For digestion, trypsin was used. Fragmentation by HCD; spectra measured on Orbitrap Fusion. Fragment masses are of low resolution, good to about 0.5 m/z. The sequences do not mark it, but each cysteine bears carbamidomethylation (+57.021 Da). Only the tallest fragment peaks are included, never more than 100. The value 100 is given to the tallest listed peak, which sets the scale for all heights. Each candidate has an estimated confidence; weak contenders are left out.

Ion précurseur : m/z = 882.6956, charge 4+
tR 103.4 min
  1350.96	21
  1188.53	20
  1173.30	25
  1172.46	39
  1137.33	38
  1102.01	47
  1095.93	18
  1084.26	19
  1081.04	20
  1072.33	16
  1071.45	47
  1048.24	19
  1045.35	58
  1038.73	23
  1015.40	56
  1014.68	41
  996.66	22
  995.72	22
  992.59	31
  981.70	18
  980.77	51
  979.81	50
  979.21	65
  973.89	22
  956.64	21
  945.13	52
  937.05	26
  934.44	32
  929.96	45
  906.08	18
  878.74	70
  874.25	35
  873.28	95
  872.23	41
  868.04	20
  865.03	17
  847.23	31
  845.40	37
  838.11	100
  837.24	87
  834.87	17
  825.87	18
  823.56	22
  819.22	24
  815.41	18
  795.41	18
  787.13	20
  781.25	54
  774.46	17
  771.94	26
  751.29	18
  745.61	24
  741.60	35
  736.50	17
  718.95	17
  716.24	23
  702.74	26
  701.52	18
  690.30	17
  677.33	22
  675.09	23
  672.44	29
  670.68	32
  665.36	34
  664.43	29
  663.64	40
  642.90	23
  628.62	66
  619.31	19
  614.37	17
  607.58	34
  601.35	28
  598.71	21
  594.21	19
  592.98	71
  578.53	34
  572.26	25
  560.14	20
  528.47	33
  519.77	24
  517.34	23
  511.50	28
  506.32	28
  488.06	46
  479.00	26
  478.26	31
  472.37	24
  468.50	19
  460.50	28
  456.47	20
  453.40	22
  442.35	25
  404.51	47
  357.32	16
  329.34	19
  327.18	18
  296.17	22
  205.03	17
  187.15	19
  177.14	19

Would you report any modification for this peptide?
No modification to report.

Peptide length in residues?
It has 33 residues.

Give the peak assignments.
y(6) 701.52, y(11)^2 607.58, y(13)^2 745.61, y(17)^2 945.13, y(18)^2 980.77, y(19)^2 1045.35, y(20)^2 1102.01, y(21)^2 1137.33, y(22)^2 1172.46, b(4) 472.37, b(9) 956.64, b(9)^2 479.00, b(10)^2 528.47, b(11)^2 592.98, b(12)^2 628.62

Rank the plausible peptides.
1) ALMRGEQGLVEAAIEAEAQAFEAGLRDPETQAR (99%)

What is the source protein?
Enoyl-CoA hydratase/isomerase family protein (KEC54_20365, A0AAX3WB67), residues 213 to 245.

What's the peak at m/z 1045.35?
The identity of the m/z 1045.35 peak is y(19)^2: the last 19 residues (EAEAQAFEAGLRDPETQAR), charge 2+.